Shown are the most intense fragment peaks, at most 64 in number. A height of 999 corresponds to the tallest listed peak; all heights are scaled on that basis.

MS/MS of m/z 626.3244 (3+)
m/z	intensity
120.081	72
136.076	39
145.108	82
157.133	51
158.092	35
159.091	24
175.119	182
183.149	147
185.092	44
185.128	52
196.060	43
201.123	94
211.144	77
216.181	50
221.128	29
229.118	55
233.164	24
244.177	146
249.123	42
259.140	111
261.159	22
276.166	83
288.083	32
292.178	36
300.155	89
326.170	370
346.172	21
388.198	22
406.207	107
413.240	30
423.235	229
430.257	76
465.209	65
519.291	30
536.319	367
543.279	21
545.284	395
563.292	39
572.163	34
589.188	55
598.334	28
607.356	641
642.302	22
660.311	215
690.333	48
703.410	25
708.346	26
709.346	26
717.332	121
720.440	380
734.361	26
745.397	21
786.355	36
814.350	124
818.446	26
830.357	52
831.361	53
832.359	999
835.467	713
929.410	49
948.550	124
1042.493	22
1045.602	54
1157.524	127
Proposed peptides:
1. [+144.1021]-VWDN[+0.9840]GDPLDIALFTR, probability 99%
Modifications: an iTRAQ 4-plex tag on the N-terminus and deamidation on N4
Chemical formula: C83[13C]3H129N20[15N]O26
Theoretical neutral mass: 1875.9489 Da
Matched intensity: 90%
Bonds covered: 14 of 14
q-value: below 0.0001
Source protein: Flavin-containing monooxygenase (Gm4846, B2RWH8)
Neutral mass: 1875.951 Da
Order not shown by the fragments: none
Ion assignments: 175.119 [y(1)], 276.166 [y(2)], 423.235 [y(3)], 536.319 [y(4)], 607.356 [y(5)], 720.440 [y(6)], 835.467 [y(7)], 948.550 [y(8)], 1045.602 [y(9)], 244.177 [b(1)], 430.257 [b(2)], 545.284 [b(3)], 660.311 [b(4)], 717.332 [b(5)], 832.359 [b(6)], 929.410 [b(7)], 1042.493 [b(8)], 1157.524 [b(9)], 158.092 [y(1)-17], 259.140 [y(2)-17], 406.207 [y(3)-17], 519.291 [y(4)-17], 703.410 [y(6)-17], 818.446 [y(7)-17], 642.302 [b(4)-18], 814.350 [b(6)-18], 216.181 [a(1)], 157.133 [internal-IA-28], 183.149 [internal-PL-28], 185.128 [internal-IA], 201.123 [internal-LD-28], 211.144 [internal-PL], 221.128 [internal-FT-28], 229.118 [internal-LD], 233.164 [internal-LF-28], 249.123 [internal-FT], 261.159 [internal-LF], 288.083 [internal-DN[+0.9840]G], 300.155 [internal-DIA], 326.170 [internal-DPL], 413.240 [internal-LDIA], 120.081 [F immonium], 159.091 [W immonium], 145.108 [whole tag]

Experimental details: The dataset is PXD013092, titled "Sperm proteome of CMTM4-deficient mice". Sample: Mus musculus. Conditions of this sample: material: sperm; itraq mix: Cmtm4 knockout and wild type. Enzymatic digestion was performed using trypsin. Instrument: Q Exactive.